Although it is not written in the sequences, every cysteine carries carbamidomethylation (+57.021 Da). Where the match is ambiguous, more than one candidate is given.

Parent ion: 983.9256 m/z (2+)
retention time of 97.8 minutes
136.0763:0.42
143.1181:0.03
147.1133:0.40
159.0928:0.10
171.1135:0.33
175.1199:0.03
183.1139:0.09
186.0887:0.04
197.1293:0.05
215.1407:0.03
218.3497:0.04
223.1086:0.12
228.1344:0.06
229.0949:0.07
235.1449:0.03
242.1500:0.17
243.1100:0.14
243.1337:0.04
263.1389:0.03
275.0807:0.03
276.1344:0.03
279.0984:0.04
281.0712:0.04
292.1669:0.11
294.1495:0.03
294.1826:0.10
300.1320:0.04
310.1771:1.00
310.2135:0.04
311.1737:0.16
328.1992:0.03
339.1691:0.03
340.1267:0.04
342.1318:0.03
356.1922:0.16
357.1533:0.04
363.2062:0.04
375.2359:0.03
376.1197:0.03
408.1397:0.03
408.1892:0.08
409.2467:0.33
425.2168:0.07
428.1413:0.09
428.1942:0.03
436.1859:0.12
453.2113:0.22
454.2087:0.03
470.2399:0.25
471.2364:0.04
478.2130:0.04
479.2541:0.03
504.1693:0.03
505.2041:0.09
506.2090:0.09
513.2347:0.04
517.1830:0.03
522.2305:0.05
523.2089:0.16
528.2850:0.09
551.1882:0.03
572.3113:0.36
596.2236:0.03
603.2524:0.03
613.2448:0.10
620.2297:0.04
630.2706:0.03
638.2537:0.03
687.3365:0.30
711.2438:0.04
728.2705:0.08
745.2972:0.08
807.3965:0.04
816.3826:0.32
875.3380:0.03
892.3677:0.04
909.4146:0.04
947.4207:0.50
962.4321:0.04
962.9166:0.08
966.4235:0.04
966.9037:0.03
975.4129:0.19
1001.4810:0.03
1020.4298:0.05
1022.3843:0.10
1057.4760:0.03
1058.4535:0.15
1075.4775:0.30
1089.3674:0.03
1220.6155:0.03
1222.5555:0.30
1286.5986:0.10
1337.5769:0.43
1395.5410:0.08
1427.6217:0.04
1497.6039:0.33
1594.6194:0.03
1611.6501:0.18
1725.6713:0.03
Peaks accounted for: Imm-Y (136.08), a2 (143.12), y1 (147.11), b2 (171.11), AN internal (186.09), NN internal (229.09), YV-CO internal (235.14), b3 (242.15), GAN internal (243.11), YV internal (263.14), NC internal (275.08), FQ internal (276.13), DY internal (279.10), y2-H2O (292.17), ANN internal (300.13), y2 (310.18), a4 (328.20), b4-NH3 (339.17), b4 (356.19), GANN internal (357.15), MED internal (376.12), EDY internal (408.14), y3 (409.25), b5-NH3 (453.21), b5 (470.24), y4 (572.31), b6-NH3 (613.24), b6 (630.27), y5 (687.34), b7-NH3 (728.27), b7 (745.30), y6 (816.38), b8-NH3 (875.34), b8 (892.37), y7 (947.42), p-NH3++ (975.41), b9 (1020.43), y8-H2O (1057.48), y8-NH3 (1058.45), y8 (1075.48), y9 (1222.56), y10 (1337.58), b12 (1395.54), y11 (1497.60), y12-NH3 (1594.62), y12 (1611.65), y13 (1725.67)
Peptide call: LGANNCDFQMEDYVYK (prob. 0.99)
Formula: C85H123N21O29S2 | Monoisotopic mass: 1965.8237 Da | Error: +6.6 ppm | Matched intensity: 73% | Backbone bonds with an ion: 14 of 15 | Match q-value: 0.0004 | Protein match: Small ribosomal subunit protein uS2 (v1g198553, A7RKS5) | Location: 25-40 | Cleavage: one end was not made by the enzyme | Order not fixed by the main ion series: L1-G2

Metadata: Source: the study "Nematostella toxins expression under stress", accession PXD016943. This one is from Nematostella vectensis. Proteolysis was carried out with trypsin. Fragmentation: HCD; instrument: Q Exactive.